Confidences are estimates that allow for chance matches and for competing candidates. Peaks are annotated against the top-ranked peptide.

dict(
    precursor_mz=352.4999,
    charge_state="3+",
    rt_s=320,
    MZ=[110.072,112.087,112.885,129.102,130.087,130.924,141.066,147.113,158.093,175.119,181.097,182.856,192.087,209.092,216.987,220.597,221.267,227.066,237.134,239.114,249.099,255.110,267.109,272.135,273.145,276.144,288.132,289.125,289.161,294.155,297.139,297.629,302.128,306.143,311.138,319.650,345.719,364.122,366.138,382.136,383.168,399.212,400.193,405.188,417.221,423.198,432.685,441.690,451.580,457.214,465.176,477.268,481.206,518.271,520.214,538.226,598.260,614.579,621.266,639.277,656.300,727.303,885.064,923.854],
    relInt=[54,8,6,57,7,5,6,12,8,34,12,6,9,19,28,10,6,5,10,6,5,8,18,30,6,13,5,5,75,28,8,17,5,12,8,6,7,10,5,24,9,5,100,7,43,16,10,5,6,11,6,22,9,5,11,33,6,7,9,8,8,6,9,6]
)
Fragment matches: y1 +R at 175.119 | y2 +N at 289.161 | y3 +Q at 417.221 | y4 +T at 518.271 | b3 +GVH at 294.155 | b4 +E at 423.198 | b5 +D at 538.226 | b6 +T at 639.277 | y1-NH3 at 158.093 | y2-NH3 at 272.135 | y3-H2O at 399.212 | y3-NH3 at 400.193 | y7-NH3 2+ at 441.690 | b3-H2O at 276.144 | b4-H2O at 405.188 | b5-H2O at 520.214 | b6-H2O at 621.266 | b6-H2O 2+ at 311.138 | a2 at 129.102 | VH internal at 237.134 | HE-CO internal at 239.114 | HE-H2O internal at 249.099 | HE internal at 267.109 | HED-H2O internal at 364.122 | HED internal at 382.136 | VHED internal at 481.206 | immonium H at 110.072 | immonium R-NH3 at 112.087
Matches:
* GVHEDTQNR (99%)
Modified residues: none
Precursor error: -1.2 ppm
Observed mass: 1054.478 Da

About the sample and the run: Sample organism: Saccharomyces cerevisiae. Yeast grown in YPD to OD600 1.0; bead-beater lysis; anti-FLAG or IgG bead pull-down of tagged bait; on-bead reduction, alkylation, trypsin digestion; C18 desalting; nanoLC (PepMap C18, 70 min gradient) on Q Exactive HF, DDA; Proteome Discoverer search with phosphosites. Sample conditions: material: affinity-purified protein complexes from cell lysate; medium: YPD rich medium; time: grown to OD600 1.0; extract: anti-FLAG or IgG bead affinity purification, on-bead trypsin digest. Proteins were digested with trypsin. MS instrument: Q Exactive HF | fragmentation: HCD.